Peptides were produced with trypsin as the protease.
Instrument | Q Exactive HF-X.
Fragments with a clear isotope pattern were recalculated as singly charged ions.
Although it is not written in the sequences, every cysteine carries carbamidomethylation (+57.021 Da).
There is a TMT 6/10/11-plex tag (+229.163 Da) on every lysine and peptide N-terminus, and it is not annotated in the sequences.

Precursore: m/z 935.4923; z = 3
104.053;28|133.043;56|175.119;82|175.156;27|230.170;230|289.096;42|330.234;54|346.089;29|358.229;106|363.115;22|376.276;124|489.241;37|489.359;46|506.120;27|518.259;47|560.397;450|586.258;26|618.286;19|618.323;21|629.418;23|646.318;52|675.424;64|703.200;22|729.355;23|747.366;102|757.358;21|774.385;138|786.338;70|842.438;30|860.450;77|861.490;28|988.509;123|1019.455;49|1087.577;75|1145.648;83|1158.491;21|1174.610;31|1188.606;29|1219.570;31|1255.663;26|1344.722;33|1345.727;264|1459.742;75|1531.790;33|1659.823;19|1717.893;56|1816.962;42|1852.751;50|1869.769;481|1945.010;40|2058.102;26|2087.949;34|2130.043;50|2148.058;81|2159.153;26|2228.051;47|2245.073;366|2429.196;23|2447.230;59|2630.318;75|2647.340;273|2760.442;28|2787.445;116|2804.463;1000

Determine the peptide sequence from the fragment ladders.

Charge 3+ and m/z 935.4923 put the neutral mass of the precursor at 2803.455 Da.

y series, C-terminal end first, starting from the mass of water plus a proton (19.018):
y1 376.276: +357.258 = K(+229.16)
y2 489.359: +113.083 = L/I
y3 560.397: +71.038 = A
y4 675.424: +115.027 = a mass that would fit D
y ion 861.490: +186.066 = possibly W, or A + D, or E + G
y ion 1145.648: +284.158 = possibly Q + R
y ion 1345.727: +200.079 = possibly A + E
y ion 1531.790: +186.063 = possibly W, or A + D, or E + G
y ion 1717.893: +186.103 = possibly S + V
y ion 1816.962: +99.069 = V
y ion 1945.010: +128.048 = Q
y ion 2058.102: +113.092 = L/I
y ion 2159.153: +101.051 = T
y ion 2447.230: +288.077 = possibly C(+57.02) + Q
Beyond the last y ion, up to the whole peptide (MH+): 357.23 = Q with the terminal +229.16

Starting from a proton (1.007), the b series reads from the N-terminus:
b1 358.229: +357.222 = Q with the terminal +229.16
b2 518.259: +160.030 = C(+57.02)
b3 646.318: +128.059 = Q
b4 747.366: +101.048 = T
b5 860.450: +113.084 = L/I
b6 988.509: +128.059 = Q
b7 1087.577: +99.068 = V
b8 1174.610: +87.033 = S
b10 1344.722: +170.112 = possibly A + V, or G + L/I
b11 1459.742: +115.020 = D
b13 1659.823: +200.081 = possibly A + E
b ion 2130.043: +470.220 = an unread stretch
b ion 2245.073: +115.030 = a mass that would fit D
b ion 2429.196: +184.123 = possibly A + L/I
Gap from the last b ion to MH+ - H2O: 357.26 = K(+229.16)

Joining the ladders at b 1174.610 and y 1531.790: 99.07 = V
Joining the ladders at b 1344.722 and y 1531.790: 71.04 = A

From these steps alone: QCQTLQVSVAD(200.081 Da)(284.158 Da)(186.066 Da)(115.030 Da)ALK. I and L are not distinguished.

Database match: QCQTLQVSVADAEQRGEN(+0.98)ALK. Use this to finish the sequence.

The gap of 200.081 is AE, calculated 200.080.
The gap of 284.158 is QR, calculated 284.160.
The gap of 186.066 is GE, calculated 186.064.
The gap of 115.030 is N(+0.98), calculated 115.027.
Peptide mass: 2803.454 Da (calculated).

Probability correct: 0.99
Explained peaks: 2804.463 -> parent+, 560.397 -> y3+, 2245.073 -> b18+, 1345.727 -> y10+, 230.170 -> whole tag, 376.276 -> y1+, 988.509 -> b6+, 358.229 -> b1+, 747.366 -> b4+, 1145.648 -> y8+, 860.450 -> b5+, 1459.742 -> b11+, 1087.577 -> b7+, 675.424 -> y4+, 2447.230 -> y20+, 133.043 -> imm. C(cam), 1717.893 -> y14+, 330.234 -> a1+, 646.318 -> b3+, 2130.043 -> b17+, 518.259 -> b2+, 2228.051 -> b18-NH3+, 489.359 -> y2+, 289.096 -> internal-CQ, 1816.962 -> y15+, 1945.010 -> y16+, 1531.790 -> y12+, 1344.722 -> b10+, 1174.610 -> b8+, 842.438 -> b5-H2O+, 861.490 -> y6+, 1255.663 -> b9-H2O+, 2058.102 -> y17+, 2159.153 -> y18+, 2429.196 -> b20+, 729.355 -> b4-H2O+, 618.323 -> a3+, 1659.823 -> b13+